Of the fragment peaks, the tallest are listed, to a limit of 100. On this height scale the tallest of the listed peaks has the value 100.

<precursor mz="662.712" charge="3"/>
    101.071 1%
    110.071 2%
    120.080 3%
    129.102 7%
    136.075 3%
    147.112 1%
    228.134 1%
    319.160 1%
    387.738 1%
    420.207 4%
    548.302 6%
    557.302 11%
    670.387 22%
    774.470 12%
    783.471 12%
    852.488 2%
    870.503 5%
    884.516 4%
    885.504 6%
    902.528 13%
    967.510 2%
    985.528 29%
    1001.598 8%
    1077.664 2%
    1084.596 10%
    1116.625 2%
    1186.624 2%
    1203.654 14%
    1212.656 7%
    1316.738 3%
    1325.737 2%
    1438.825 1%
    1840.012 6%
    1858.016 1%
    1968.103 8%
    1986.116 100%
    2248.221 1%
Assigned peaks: 147.112 (y1 +K), 319.160 (y3 +GD), 420.207 (y4 +T), 548.302 (y5 +K), 774.470 (y7 +LI), 387.738 (y7++), 902.528 (y8 +Q), 1001.598 (y9 +V), 1116.625 (y10 +D), 1203.654 (y11 +S), 1316.738 (y12 +L), 557.302 (b5), 670.387 (b6 +I), 783.471 (b7 +L), 870.503 (b8 +S), 985.528 (b9 +D), 1084.596 (b10 +V), 1212.656 (b11 +Q), 1325.737 (b12 +L), 1438.825 (b13 +I), 1840.012 (b17), 129.102 (y1-H2O), 884.516 (y8-H2O), 885.504 (y8-NH3), 1186.624 (y11-NH3), 852.488 (b8-H2O), 967.510 (b9-H2O), 1986.116 (p), 228.134 (int VQ), 101.071 (imm Q)
Candidates:
- RGTIEILSDVQLIKTGDK (prob. 99%)
Chemical formula: C86H152N24O29
Theoretical neutral mass: 1985.1157 Da
Intensity explained: 93%
Measured neutral mass: 1985.114 Da
Residues whose order the peaks leave open: R1-E5, G16-D17

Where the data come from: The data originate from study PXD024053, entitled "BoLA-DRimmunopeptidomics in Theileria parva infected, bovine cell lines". The origin of the sample is Bos taurus. Enzyme field: none; sample not digested.